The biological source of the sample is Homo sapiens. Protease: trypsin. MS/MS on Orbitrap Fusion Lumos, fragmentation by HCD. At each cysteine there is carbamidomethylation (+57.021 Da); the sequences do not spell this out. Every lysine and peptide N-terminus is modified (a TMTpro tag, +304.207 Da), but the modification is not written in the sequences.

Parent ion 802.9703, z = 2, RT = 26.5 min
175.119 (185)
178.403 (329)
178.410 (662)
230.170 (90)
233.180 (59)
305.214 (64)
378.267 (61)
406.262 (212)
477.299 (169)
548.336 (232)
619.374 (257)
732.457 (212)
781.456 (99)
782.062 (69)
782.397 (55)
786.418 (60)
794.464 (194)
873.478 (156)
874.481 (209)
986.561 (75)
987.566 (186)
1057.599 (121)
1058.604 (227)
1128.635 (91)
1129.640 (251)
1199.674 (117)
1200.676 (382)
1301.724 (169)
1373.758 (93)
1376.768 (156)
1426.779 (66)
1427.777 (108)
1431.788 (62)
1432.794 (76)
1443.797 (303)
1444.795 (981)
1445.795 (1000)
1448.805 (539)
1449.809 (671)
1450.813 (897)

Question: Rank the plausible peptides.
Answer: TAAALAPASLTSAR
Match confidence: very high, 99%

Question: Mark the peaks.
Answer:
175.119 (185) y_1
178.403 (329) ?
178.410 (662) ?
230.170 (90) ?
233.180 (59) ?
305.214 (64) tag ion
378.267 (61) a_1
406.262 (212) b_1
477.299 (169) b_2
548.336 (232) b_3
619.374 (257) b_4
732.457 (212) b_5
781.456 (99) ?
782.062 (69) ?
782.397 (55) ?
786.418 (60) ?
794.464 (194) ?
873.478 (156) y_9
874.481 (209) ?
986.561 (75) y_10
987.566 (186) ?
1057.599 (121) y_11
1058.604 (227) ?
1128.635 (91) y_12
1129.640 (251) ?
1199.674 (117) y_13
1200.676 (382) ?
1301.724 (169) ?
1373.758 (93) ?
1376.768 (156) ?
1426.779 (66) ?
1427.777 (108) ?
1431.788 (62) ?
1432.794 (76) ?
1443.797 (303) ?
1444.795 (981) ?
1445.795 (1000) ?
1448.805 (539) ?
1449.809 (671) ?
1450.813 (897) ?